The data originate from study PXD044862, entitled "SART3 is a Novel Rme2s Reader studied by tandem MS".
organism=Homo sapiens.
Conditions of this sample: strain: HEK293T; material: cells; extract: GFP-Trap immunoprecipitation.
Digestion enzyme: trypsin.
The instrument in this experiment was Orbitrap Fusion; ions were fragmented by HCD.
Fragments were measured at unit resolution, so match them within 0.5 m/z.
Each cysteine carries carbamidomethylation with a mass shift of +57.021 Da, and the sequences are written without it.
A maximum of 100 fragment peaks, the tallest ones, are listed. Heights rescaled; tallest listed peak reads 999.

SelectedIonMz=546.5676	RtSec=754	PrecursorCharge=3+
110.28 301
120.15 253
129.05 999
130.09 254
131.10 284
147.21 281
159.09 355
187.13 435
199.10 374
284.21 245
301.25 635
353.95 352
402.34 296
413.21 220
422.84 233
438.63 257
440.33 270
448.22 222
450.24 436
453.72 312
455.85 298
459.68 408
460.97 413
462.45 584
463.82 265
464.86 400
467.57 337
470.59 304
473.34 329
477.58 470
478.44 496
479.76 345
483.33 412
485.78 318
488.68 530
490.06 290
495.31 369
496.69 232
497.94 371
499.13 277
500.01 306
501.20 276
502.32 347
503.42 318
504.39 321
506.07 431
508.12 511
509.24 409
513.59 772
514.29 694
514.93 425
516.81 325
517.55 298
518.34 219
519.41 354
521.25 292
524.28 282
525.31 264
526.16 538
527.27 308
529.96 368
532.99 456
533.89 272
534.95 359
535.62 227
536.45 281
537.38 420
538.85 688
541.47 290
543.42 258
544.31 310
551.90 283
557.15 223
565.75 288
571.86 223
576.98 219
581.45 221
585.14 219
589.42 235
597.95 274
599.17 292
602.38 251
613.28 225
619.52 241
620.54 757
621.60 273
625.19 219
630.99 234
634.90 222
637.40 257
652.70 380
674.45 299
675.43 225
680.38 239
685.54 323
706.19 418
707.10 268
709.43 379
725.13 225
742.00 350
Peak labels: 538.85 -> y9++ | 709.43 -> y6 or b5 | 120.15 -> immonium F | 159.09 -> immonium W
Top candidate: IM[+15.9949]DWFGYYGGPCR
How sure: 60%
Competing matches: n/a
Precursor neutral mass: 1636.681 Da